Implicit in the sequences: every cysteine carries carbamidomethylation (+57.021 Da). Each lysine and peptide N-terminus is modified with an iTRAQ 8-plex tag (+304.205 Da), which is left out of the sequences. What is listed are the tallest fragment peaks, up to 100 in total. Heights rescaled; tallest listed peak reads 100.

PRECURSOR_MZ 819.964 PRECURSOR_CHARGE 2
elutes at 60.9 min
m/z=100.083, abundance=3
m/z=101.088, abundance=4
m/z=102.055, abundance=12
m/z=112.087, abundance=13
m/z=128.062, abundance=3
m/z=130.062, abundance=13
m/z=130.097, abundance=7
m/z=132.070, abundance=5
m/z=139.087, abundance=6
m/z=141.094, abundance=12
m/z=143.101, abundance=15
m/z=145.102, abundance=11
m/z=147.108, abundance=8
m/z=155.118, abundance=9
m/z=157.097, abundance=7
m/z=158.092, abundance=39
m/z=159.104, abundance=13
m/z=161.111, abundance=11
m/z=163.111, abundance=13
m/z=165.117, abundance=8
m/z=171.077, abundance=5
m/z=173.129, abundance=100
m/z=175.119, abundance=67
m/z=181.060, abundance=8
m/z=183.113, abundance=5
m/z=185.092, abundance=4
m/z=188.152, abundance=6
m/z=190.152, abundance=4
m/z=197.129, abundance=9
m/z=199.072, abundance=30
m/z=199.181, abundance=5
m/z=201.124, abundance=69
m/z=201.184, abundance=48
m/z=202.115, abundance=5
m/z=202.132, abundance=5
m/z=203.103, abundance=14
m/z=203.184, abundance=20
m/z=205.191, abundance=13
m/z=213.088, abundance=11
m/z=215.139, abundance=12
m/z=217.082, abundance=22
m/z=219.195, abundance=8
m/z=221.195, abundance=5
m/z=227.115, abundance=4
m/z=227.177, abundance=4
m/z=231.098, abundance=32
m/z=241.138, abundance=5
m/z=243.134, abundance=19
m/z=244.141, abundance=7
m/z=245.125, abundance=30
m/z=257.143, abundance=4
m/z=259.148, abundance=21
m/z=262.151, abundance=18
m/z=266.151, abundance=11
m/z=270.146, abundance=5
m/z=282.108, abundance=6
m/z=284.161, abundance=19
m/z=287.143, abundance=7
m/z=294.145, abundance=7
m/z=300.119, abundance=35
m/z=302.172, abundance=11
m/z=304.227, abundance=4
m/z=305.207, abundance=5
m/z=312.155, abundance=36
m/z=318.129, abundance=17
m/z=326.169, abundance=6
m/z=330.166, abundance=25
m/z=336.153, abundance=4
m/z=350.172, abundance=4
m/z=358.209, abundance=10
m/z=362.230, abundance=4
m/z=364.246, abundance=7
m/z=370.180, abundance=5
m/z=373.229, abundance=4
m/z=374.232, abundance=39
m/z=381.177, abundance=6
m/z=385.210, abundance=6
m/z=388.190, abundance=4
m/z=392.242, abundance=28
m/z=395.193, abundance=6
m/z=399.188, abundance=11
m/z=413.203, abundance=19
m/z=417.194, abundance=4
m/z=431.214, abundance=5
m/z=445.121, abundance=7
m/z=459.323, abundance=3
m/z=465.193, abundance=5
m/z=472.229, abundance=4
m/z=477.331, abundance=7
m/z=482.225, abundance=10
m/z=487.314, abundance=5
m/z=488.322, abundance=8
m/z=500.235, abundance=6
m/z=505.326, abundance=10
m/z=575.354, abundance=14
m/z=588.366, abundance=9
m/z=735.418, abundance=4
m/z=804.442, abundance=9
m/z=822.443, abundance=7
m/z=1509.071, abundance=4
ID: SLTESLESILSR
How sure: secure, 99%
PTMs: only the fixed ones
Formula: C63[13C]7H123N18[15N]O25
Share of listed intensity explained: 33%
Backbone bonds with an ion: 8 of 11
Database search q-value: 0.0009
From protein: TBC1 domain family member 1 (Tbc1d1, A0A8I5ZMX5)
Protein positions: 497-508
Residues the ladder does not order: T3-E4, L6-E7
Ion assignments: 175.119 is y1, 262.151 is y2, 488.322 is y4, 575.354 is y5, 392.242 is b1, 505.326 is b2, 735.418 is b4, 822.443 is b5, 158.092 is y1-NH3, 244.141 is y2-H2O, 245.125 is y2-NH3, 358.209 is y3-NH3, 487.314 is b2-H2O, 588.366 is b3-H2O, 804.442 is b5-H2O, 364.246 is a1, 477.331 is a2, 300.119 is internal TES-H2O, 312.155 is internal ESL-H2O, 318.129 is internal TES, 330.166 is internal ESL, 417.194 is internal SLES, 431.214 is internal LTES, 102.055 is E immonium, 112.087 is R-NH3 immonium, 305.207 is tag ion

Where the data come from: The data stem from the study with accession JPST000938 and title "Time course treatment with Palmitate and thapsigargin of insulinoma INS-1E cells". Biological source: Rattus rattus. Recorded for this sample: material: INS-1E insulinoma cells; strain: INS-1E. Proteins were digested with trypsin. Note that the data were acquired on LTQ Orbitrap Velos with HCD fragmentation.